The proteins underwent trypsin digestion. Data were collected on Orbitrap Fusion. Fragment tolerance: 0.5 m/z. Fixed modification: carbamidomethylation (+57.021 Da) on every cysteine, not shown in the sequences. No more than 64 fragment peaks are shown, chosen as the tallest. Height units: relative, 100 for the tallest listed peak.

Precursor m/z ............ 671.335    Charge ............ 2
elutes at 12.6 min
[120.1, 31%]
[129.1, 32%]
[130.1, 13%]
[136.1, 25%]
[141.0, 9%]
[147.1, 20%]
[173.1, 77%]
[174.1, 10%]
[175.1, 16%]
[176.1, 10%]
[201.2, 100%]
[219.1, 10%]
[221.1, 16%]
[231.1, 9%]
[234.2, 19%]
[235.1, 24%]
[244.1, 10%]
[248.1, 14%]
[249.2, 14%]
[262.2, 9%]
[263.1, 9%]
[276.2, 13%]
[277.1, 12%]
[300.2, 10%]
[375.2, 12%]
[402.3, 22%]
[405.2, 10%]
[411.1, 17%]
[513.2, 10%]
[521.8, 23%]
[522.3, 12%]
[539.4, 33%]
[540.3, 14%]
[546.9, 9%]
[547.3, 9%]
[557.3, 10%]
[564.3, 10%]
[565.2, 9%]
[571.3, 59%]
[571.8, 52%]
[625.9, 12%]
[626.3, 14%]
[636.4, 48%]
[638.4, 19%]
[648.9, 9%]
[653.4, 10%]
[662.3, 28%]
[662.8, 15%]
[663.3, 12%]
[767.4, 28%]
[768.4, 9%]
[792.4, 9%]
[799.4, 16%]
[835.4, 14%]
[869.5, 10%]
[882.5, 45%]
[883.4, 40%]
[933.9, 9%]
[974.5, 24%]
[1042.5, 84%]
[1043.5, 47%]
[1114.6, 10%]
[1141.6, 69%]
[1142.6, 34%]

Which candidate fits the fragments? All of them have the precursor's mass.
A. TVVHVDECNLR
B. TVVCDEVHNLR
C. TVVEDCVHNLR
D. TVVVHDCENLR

Option B: TVVCDEVHNLR.

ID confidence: high
Assigned peaks: 175.1 (y1) | 402.3 (y3) | 539.4 (y4) | 638.4 (y5) | 767.4 (y6) | 882.5 (y7) | 1042.5 (y8) | 521.8 (y8^2) | 1141.6 (y9) | 571.3 (y9^2) | 201.2 (b2) | 300.2 (b3) | 557.3 (b5-H2O) | 173.1 (a2) | 547.3 (a5) | 662.3 (parent-H2O^2) | 540.3 (y4+i) | 768.4 (y6+i) | 1043.5 (y8+i) | 1142.6 (y9+i)